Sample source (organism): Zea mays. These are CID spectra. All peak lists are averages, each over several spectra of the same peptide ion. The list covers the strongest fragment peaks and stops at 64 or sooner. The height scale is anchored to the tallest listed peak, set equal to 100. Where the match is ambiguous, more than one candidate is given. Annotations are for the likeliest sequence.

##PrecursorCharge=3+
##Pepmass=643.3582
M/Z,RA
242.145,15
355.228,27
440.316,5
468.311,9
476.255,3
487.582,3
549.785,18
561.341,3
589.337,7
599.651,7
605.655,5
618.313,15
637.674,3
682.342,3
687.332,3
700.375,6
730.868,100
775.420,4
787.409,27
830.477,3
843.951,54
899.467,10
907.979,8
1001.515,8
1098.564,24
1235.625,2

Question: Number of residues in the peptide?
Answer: 17 amino acid residues.

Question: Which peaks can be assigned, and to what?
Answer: [(775.420, "y7+"), (1001.515, "y9+ +PE"), (1098.564, "y10+ +P"), (549.785, "y10++"), (1235.625, "y11+ +H"), (618.313, "y11++"), (682.342, "y12++ +Q"), (730.868, "y13++ +P"), (787.409, "y14++ +I"), (843.951, "y15++ +L"), (907.979, "y16++ +Q"), (605.655, "y16+++"), (242.145, "b2+ +IQ"), (355.228, "b3+ +L"), (468.311, "b4+ +I"), (830.477, "b7+ +PQH"), (899.467, "y16-NH3++"), (440.316, "a4+"), (637.674, "precursor-NH3+++"), (476.255, "internal-IPQH")]

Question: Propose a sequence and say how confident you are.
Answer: IQLIPQHPPEGVTLTER
Probability: 0.99